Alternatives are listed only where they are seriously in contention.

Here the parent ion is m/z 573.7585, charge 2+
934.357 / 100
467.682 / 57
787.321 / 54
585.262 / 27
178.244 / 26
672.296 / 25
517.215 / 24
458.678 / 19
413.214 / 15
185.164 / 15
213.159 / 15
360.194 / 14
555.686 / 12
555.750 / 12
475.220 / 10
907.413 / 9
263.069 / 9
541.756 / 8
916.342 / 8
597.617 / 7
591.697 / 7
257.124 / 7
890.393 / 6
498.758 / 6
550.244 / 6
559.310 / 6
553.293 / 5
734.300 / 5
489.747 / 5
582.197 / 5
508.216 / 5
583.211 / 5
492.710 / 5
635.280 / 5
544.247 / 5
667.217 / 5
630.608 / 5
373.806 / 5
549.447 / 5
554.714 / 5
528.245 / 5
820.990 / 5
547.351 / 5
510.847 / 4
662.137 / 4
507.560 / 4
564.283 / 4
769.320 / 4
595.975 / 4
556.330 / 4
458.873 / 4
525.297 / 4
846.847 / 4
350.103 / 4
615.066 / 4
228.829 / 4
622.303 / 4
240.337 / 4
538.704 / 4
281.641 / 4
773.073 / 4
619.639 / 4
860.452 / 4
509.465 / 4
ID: IVM(ox)DSGDGVTH
Certainty: secure, 99%
PTMs: oxidation on M3
Share of listed intensity explained: 65%
Stretches of unproven order: G8-V9, T10-H11
Peaks accounted for: 185.164 [a2]; 213.159 [b2]; 257.124 [y2]; 263.069 [internal M(ox)D]; 350.103 [internal M(ox)DS]; 360.194 [b3]; 413.214 [y4]; 458.678 [y9-18^2+]; 467.682 [y9^2+]; 475.220 [b4]; 508.216 [y10-18^2+]; 517.215 [y10^2+]; 528.245 [y5]; 541.756 [precursor-64^2+]; 544.247 [b5-18]; 585.262 [y6]; 672.296 [y7]; 734.300 [b7]; 787.321 [y8]; 890.393 [b9]; 916.342 [y9-18]; 934.357 [y9]

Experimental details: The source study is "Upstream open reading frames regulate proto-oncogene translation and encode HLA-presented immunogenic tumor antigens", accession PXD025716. The sample was prepared from Homo sapiens. Conditions of this sample: material: CD34-enriched hematopoietic progenitor cells from mobilized blood; clinical group: benign (no hematological malignancy); extract: HLA class I peptides (W6/32 immunoaffinity); method: nano-LC-MS/MS, Orbitrap Fusion Lumos, CID, positive. Digestion protocol: none (no protease). The spectra were recorded with CID fragmentation.